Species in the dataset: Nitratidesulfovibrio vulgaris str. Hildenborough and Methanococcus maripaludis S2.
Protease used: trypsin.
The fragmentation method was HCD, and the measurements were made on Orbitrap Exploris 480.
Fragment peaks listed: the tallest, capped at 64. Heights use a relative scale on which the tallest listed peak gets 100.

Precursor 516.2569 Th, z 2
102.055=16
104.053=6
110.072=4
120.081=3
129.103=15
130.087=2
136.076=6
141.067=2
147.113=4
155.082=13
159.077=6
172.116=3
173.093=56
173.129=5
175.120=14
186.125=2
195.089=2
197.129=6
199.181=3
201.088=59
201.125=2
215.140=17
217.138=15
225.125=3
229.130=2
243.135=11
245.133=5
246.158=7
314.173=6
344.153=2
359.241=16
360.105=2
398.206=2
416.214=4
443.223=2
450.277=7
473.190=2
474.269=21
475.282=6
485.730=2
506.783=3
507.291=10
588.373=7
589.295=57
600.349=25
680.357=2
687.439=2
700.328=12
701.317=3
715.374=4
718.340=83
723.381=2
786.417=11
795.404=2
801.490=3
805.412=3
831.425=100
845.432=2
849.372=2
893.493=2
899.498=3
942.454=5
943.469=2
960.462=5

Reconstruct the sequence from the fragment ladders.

The precursor ion (m/z 516.2569, charge 2+) has a neutral mass of 1030.499 Da.

Reading from the C-terminal end, the y series starts at water plus a proton (19.018):
y1 175.120: +156.102 = R
y2 246.158: +71.038 = A
y3 359.241: +113.083 = L/I
y4 474.269: +115.028 = D
y5 589.295: +115.026 = D
y6 718.340: +129.045 = E
y7 831.425: +113.085 = L/I
y8 960.462: +129.037 = E
From the final y ion to the whole peptide (MH+): 71.04 = A

Reading from the N-terminal end, the b series starts at a proton (1.007):
b2 201.088: +200.081 = a gap (could be A + E, or C + P, in either order)
b3 314.173: +113.085 = L/I

Sequence matched: AELEDDLAR (theoretical mass 1030.493 Da). The mass differences alone cannot distinguish L from I.

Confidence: secure
Labelled peaks:
- 175.120: y1
- 246.158: y2
- 359.241: y3
- 474.269: y4
- 589.295: y5
- 718.340: y6
- 831.425: y7
- 416.214: y7 2+
- 960.462: y8
- 201.088: b2
- 314.173: b3
- 229.130: y2-NH3
- 700.328: y6-H2O
- 701.317: y6-NH3
- 942.454: y8-H2O
- 173.093: a2
- 215.140: int. EL-CO
- 225.125: int. EL-H2O
- 243.135: int. EL
- 360.105: int. EDD
- 473.190: int. LEDD
- 102.055: E immonium
Probably mixed in: MLADPQLSR (2+, m/z 515.77): b2 245.133, y5 600.349, y6 715.374, y7 786.417, y8 899.498